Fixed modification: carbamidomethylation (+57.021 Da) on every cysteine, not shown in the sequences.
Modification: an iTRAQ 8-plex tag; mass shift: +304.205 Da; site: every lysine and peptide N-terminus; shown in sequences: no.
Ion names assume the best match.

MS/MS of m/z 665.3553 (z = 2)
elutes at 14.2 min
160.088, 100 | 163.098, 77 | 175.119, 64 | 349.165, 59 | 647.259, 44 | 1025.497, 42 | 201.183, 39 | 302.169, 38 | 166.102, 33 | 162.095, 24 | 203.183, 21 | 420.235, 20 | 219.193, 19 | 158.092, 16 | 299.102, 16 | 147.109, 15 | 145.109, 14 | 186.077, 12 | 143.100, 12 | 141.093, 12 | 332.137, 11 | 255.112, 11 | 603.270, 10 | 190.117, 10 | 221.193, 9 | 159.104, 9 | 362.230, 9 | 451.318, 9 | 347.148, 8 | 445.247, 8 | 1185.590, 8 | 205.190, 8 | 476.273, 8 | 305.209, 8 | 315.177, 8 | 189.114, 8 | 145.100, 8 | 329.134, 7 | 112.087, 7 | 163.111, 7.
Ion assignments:
  175.119 y1
  362.230 b1
  476.273 b2
  158.092 y1-NH3
  112.087 R-NH3 immonium
Sequence: GNTTTQTFR [0.90]
Modifications: only the fixed ones; Elemental formula: C49[13C]7H92N17[15N]O19; Monoisotopic mass: 1328.6991 Da; Error: -2.3 ppm; Cleavages seen: 3 of 8; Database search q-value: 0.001; Protein's organism: Microcystis aeruginosa; Neutral mass: 1328.696 Da; Order not shown by the fragments: T3-F8

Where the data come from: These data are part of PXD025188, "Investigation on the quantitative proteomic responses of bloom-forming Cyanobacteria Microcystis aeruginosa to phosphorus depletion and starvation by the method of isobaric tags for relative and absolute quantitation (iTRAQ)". Sample: Microcystis aeruginosa. Sample conditions: strain: FACHB-905; material: cells; medium: BG-11 with varied phosphorus; time: 7 days; mixed conditions: phosphorus 5.4 mg/L (2 replicates), 0.054 mg/L (3 replicates), 0 mg/L (3 replicates); fraction: SCX fraction 7. Digestion protease: trypsin. Spectra from Q Exactive HF, fragmentation method HCD.